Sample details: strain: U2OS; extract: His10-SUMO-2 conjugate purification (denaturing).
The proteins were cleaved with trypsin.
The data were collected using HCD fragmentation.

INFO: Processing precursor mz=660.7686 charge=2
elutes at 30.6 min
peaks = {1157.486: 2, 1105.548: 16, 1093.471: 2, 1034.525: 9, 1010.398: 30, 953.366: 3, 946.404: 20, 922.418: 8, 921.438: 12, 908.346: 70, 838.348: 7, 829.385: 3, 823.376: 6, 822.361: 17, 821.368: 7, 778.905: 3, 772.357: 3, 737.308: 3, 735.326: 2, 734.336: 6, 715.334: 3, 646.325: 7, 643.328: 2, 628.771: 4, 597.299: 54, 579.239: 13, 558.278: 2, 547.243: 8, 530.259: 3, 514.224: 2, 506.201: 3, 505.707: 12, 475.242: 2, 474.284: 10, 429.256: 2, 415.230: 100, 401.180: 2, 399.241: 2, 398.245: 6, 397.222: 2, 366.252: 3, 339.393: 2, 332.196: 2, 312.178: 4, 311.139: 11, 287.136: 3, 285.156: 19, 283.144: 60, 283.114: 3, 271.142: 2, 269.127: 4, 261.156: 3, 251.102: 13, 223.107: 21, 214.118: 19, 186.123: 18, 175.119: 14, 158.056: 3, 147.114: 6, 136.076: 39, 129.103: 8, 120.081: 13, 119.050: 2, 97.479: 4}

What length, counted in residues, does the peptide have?
10 residues in total.

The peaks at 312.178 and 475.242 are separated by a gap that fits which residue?
Observed difference: 163.064. Matching residue: tyrosine (Y). Residue mass: 163.063.

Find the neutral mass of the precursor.
First m/z − 1.00728, then × 2: 1319.523 Da.

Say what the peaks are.
Imm-F (120.081) | Imm-Y (136.076) | y1 (175.119) | a2 (283.144) | b2 (311.139) | y2 (312.178) | y3 (475.242) | y8 2+ (505.707) | y9-CH4SO 2+ (547.243) | y4-CH4SO (558.278) | y9 2+ (579.239) | precursor-CH4SO 2+ (628.771) | y5 (737.308) | y6 (838.348) | y8-CH4SO (946.404) | y8 (1010.398) | y9-CH4SO (1093.471)

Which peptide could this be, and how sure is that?
#1 YFGDTDM[Oxidation]YHR: secure

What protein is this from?
DnaJ homolog subfamily B member 12 (DNAJB12, Q9NXW2), residues 345 to 354.